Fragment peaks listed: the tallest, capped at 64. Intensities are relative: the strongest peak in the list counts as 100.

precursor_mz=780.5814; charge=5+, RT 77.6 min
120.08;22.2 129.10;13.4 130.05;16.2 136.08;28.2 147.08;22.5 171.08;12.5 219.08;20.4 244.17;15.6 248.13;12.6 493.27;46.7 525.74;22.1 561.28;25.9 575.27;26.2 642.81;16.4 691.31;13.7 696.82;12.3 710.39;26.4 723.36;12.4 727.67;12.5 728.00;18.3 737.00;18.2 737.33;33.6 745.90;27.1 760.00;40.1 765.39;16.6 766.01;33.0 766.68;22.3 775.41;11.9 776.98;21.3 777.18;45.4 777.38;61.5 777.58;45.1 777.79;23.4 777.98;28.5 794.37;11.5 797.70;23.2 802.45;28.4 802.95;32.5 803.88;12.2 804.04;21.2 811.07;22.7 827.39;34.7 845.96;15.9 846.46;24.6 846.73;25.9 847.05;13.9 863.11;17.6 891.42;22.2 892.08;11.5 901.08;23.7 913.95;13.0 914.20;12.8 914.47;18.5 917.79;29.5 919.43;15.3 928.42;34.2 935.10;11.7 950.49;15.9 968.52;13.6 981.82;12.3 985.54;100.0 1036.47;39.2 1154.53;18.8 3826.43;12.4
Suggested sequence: DMFRKNEEVYGVHSTYDHSLAGYTLPLQRKDTQ, probability 90%
Modified residues: none
Elemental formula: C171H260N48O55S
Monoisotopic mass: 3897.8744 Da
Precursor mass error: -1.0 ppm
Share of listed intensity explained: 63%
Bond coverage: 14 of 32
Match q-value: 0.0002
Protein match: Ataxin-2-like protein (LOC113495904, A0A7E5VQT9)
Residues the ladder does not order: D1-E8, G11-V12, S14-D17, G22-L25, P26-L27, Q28-D31
Assigned peaks: 120.08 F immonium | 130.05 y1-17 | 136.08 Y immonium | 147.08 y1 | 219.08 a2 | 248.13 y2 | 493.27 y8(2+) | 525.74 b8(2+) | 575.27 b9(2+) | 691.31 b17(3+) | 710.39 y12(2+) | 737.00 b18(3+) | 737.33 b18(3+)+i | 745.90 y13(2+) | 765.39 y20(3+) | 766.01 b19(3+) | 775.41 y6 | 776.98 precursor-18(5+) | 777.18 precursor-17(5+) | 777.38 precursor-17(5+)+i | 777.58 precursor-17(5+)+2i | 777.79 precursor-17(5+)+3i | 794.37 b13-18(2+) | 802.45 y14(2+) | 802.95 y14(2+)+i | 811.07 y21(3+) | 827.39 b21(3+) | 845.96 y15(2+) | 846.46 y15(2+)+i | 863.11 y23(3+) | 950.49 y25(3+) | 968.52 y8-17 | 985.54 y8 | 1036.47 b17(2+)

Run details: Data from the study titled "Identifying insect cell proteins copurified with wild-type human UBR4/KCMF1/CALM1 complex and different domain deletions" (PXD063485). The origin of the sample is Trichoplusia ni. Sample conditions: strain: High Five cells; material: purified recombinant human UBR4/KCMF1/CALM1 complex with copurified insect proteins; extract: HisTrap affinity and size-exclusion purification. Proteolysis: Asp-N. The fragmentation method was HCD, and the measurements were made on Orbitrap Exploris 480.